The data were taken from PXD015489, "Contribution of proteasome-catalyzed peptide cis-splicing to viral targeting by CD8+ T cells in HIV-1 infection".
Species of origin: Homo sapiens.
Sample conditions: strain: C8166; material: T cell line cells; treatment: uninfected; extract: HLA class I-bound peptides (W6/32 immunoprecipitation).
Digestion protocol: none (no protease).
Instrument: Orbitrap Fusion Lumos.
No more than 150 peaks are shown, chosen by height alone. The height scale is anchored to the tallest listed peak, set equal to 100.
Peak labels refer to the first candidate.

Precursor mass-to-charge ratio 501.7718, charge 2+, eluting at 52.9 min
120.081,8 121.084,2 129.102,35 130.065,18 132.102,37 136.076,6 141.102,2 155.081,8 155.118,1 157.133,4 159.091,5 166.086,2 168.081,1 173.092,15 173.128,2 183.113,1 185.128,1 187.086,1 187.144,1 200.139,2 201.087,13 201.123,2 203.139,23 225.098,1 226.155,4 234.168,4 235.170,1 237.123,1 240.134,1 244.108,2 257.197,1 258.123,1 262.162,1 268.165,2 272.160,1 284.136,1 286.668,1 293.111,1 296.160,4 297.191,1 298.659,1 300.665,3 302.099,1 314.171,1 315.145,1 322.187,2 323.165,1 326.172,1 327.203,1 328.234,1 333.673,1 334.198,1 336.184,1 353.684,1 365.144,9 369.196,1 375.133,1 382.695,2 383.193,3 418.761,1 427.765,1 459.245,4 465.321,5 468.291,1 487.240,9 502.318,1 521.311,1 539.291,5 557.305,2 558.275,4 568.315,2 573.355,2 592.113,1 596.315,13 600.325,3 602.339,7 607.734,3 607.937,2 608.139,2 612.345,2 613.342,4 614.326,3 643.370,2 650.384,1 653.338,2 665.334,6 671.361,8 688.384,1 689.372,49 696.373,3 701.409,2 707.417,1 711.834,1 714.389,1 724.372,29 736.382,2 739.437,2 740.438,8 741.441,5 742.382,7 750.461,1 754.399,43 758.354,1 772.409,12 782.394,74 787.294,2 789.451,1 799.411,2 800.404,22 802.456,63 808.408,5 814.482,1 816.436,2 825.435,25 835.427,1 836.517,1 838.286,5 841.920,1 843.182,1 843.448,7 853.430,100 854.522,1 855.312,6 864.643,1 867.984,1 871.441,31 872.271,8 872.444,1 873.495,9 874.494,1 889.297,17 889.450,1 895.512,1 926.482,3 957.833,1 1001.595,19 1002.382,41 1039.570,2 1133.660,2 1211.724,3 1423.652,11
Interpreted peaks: 132.10 is y1 +L, 203.14 is y2 +A, 602.34 is y5 +RGW, 689.37 is y6 +S, 802.46 is y7 +L, 873.50 is y8 +A, 201.09 is b2 +EA, 314.17 is b3 +L, 557.31 is b5 +SR, 614.33 is b6 +G, 800.40 is b7 +W, 871.44 is b8 +A, 185.13 is y2-H2O, 671.36 is y6-H2O, 336.18 is y6-H2O^2, 296.16 is b3-H2O, 383.19 is b4-H2O, 539.29 is b5-H2O, 596.32 is b6-H2O, 298.66 is b6-H2O^2, 782.39 is b7-H2O, 853.43 is b8-H2O, 173.09 is a2, 772.41 is a7, 843.45 is a8, 173.13 is LS-CO internal, 183.11 is LS-H2O internal, 201.12 is LS internal, 244.11 is GW internal, 258.12 is WA internal, 272.16 is ALS internal, 315.15 is GWA internal, 487.24 is SRGW internal, 159.09 is immonium W, 872.44 is b8 13C, 874.49 is y8 13C
Interpretation: EALSRGWAL
Chance of being right: 99%
Elemental formula: C45H71N13O13 | Calculated mass: 1001.5294 Da | Intensity explained: 54% | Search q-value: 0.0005 | From protein: Membrane-associated tyrosine- and threonine-specific cdc2-inhibitory kinase (PKMYT1, Q99640) | Taxon: Homo sapiens | Precursor neutral mass: 1001.529 Da